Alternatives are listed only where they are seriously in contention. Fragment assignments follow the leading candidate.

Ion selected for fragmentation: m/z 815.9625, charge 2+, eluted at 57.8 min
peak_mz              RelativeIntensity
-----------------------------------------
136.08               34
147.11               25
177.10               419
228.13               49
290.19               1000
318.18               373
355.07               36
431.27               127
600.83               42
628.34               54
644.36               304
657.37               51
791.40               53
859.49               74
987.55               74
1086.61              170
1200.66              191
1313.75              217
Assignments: 147.11 (y1 +K), 644.36 (y6), 859.49 (y8 +SK), 1086.61 (y10 +VQ), 1200.66 (y11 +N), 600.83 (y11++), 1313.75 (y12 +L), 657.37 (y12++), 318.18 (b2 +(cam)-FI), 431.27 (b3 +L), 177.10 (a1), 290.19 (a2), 228.13 (internal LN)
Possible sequences:
1) (cam)-FILNVQSKPTAEVK (confidence 35%)
Measured neutral mass: 1629.910 Da

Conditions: The sample was taken from Mus musculus. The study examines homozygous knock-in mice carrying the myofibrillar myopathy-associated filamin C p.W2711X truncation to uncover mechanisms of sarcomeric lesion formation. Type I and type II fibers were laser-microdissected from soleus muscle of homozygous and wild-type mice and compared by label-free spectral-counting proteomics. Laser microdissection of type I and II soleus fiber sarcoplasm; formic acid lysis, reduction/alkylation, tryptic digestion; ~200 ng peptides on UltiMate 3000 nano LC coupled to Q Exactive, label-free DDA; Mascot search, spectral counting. Sample details: material: soleus muscle fiber sarcoplasm, laser-microdissected; extract: tryptic digest. Enzyme: trypsin. Which instrument? Q Exactive.